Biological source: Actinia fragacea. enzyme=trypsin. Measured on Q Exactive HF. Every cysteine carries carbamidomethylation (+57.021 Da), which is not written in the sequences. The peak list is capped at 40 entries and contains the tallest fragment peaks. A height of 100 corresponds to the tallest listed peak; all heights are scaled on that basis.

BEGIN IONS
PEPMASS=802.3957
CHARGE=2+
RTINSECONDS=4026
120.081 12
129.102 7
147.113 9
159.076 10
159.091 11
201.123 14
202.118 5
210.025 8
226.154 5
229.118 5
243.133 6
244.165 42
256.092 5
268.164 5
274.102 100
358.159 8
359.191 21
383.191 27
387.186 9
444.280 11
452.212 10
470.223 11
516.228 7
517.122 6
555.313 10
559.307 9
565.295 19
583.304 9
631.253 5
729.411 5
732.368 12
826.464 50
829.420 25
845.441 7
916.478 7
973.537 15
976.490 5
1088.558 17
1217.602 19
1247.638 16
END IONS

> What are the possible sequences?
TGDIEDFPGLDSIPK (prob. 0.99)

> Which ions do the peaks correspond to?
y1 = 147.113, y2 = 244.165, y4 = 444.280, y5 = 559.307, y7 = 729.411, y8 = 826.464, y9 = 973.537, y10 = 1088.558, y11 = 1217.602, b2 = 159.076, b3 = 274.102, b4 = 387.186, b5 = 516.228, b6 = 631.253, y1-18 = 129.102, y2-18 = 226.154, b3-18 = 256.092, a4 = 359.191, internal SI = 201.123, internal DI = 229.118, internal IE = 243.133, internal PGL = 268.164, internal DIE = 358.159, internal PGLD = 383.191, internal PGLDS = 470.223, internal PGLDSI = 583.304, imm F = 120.081

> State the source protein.
Apoptosis-inducing factor 3-like isoform X1 (LOC116307225, A0A6P8J092, Actinia tenebrosa), residues 141 to 155.

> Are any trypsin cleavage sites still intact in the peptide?
None.

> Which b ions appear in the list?
b2, b3, b4, b5 and b6.